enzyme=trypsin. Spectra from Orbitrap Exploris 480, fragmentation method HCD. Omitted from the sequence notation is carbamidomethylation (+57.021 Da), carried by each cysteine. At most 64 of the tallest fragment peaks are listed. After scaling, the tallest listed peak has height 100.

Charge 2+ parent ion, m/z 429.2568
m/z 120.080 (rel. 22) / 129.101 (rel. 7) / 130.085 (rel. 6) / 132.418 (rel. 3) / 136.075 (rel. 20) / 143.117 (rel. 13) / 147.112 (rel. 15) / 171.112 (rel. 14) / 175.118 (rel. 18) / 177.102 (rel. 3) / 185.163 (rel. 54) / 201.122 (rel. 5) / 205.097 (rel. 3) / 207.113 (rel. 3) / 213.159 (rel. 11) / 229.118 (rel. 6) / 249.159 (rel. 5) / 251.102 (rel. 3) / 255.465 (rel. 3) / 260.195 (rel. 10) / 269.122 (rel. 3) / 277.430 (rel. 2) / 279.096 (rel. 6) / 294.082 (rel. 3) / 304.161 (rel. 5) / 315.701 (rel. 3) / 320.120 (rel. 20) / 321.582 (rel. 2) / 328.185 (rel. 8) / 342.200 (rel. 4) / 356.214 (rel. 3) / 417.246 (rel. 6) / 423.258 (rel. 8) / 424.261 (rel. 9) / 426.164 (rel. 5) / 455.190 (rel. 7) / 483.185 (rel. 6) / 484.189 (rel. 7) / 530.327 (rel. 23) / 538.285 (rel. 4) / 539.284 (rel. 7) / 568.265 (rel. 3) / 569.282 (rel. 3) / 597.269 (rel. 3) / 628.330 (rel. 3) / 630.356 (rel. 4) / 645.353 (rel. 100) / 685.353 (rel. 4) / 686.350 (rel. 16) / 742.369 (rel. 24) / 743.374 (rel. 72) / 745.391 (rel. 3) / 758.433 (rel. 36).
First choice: VLDILER (probable); alternatively VLDLIER (unlikely); alternatively VLDLLER (unlikely)
Chemical formula: C38H68N10O12
Theoretical neutral mass: 856.5018 Da
Error: -3.2 ppm
Matched intensity: 46%
Observed mass: 856.499 Da
Fragment matches, assuming the first: y1 (175.118), y2 (304.161), y3 (417.246), y4 (530.327), y5 (645.353), y6 (758.433), b2 (213.159), b3 (328.185), y5-NH3 (628.330), b4-H2O (423.258), a2 (185.163), LD-CO internal (201.122), LD internal (229.118), LDI internal (342.200), ILE internal (356.214)